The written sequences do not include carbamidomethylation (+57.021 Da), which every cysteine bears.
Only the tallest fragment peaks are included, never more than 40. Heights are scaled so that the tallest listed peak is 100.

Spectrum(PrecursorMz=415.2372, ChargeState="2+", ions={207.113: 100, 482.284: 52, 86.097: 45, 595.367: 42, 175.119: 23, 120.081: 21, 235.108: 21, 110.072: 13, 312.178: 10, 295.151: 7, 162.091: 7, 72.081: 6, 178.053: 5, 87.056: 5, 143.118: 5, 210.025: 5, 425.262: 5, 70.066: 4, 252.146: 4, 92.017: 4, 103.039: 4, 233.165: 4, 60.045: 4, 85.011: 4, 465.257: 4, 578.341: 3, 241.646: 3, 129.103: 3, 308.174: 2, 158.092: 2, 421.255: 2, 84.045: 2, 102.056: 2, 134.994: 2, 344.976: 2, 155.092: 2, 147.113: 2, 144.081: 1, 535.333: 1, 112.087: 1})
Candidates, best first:
* SFLGIHR (confidence 0.99)
Modified residues: none
Bond coverage: 5 of 6
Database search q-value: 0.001
From protein: Alpha-2-macroglobulin-like protein 1 (A2ML1, A8K2U0)
Taxon: Homo sapiens
Residues the ladder does not order: S1-F2
What each peak is: 60.045 (a1); 86.097 (imm(L/I)); 110.072 (imm(H)); 112.087 (imm(R-NH3)); 120.081 (imm(F)); 158.092 (y1-NH3); 175.119 (y1); 207.113 (a2); 235.108 (b2); 241.646 (y4++); 295.151 (y2-NH3); 308.174 (int. GIH); 312.178 (y2); 421.255 (int. LGIH); 425.262 (y3); 465.257 (y4-NH3); 482.284 (y4); 578.341 (y5-NH3); 595.367 (y5)

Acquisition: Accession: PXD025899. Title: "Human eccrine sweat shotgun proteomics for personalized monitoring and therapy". The sample is from Homo sapiens. Experimental condition: material: eccrine sweat; clinical group: healthy. Digest: trypsin. Instrument of acquisition: Q Exactive Plus. Where isotope peaks gave a fragment's charge, it was converted to its singly charged m/z.